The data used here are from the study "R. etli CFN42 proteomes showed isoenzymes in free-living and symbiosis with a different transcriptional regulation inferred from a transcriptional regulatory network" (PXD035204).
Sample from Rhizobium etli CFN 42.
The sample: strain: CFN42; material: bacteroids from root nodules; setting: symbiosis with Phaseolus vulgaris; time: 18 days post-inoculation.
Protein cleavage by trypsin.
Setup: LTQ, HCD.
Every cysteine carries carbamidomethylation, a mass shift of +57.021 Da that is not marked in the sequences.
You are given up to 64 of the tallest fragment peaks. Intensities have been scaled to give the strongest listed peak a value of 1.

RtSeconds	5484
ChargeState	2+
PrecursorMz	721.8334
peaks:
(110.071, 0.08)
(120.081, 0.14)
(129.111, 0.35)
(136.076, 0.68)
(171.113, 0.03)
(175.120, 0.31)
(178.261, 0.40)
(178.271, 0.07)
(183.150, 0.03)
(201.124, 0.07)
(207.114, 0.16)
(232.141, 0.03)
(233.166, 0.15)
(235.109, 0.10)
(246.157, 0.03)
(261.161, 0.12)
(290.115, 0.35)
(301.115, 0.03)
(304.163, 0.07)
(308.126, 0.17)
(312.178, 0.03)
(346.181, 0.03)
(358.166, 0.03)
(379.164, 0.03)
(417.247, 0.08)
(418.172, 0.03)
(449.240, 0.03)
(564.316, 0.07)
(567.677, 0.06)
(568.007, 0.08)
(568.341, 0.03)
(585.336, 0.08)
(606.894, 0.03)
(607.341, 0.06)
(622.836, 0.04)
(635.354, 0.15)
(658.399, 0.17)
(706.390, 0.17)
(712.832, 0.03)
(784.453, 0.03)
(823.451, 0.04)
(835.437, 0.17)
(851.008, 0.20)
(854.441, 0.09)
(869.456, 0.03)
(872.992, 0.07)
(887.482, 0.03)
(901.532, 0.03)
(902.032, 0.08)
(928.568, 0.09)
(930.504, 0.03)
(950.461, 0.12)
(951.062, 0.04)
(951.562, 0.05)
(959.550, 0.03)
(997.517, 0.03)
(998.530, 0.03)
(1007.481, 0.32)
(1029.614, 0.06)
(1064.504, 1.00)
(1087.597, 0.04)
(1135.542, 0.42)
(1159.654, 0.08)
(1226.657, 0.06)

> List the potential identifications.
GSYAGGDEAAFIER 0.99

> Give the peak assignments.
- 1064.504: y10
- 136.076: imm. Y
- 1135.542: y11
- 290.115: b3-H2O
- 1007.481: y9
- 175.120: y1
- 706.390: y6
- 835.437: y7
- 308.126: b3
- 207.114: YA-CO internal
- 233.166: FI-CO internal
- 635.354: y5
- 120.081: imm. F
- 950.461: y8
- 261.161: FI internal
- 235.109: YA internal
- 417.247: y3
- 564.316: y4
- 304.163: y2
- 712.832: parent-H2O++
- 418.172: b5-H2O
- 379.164: b4
- 301.115: AGGD internal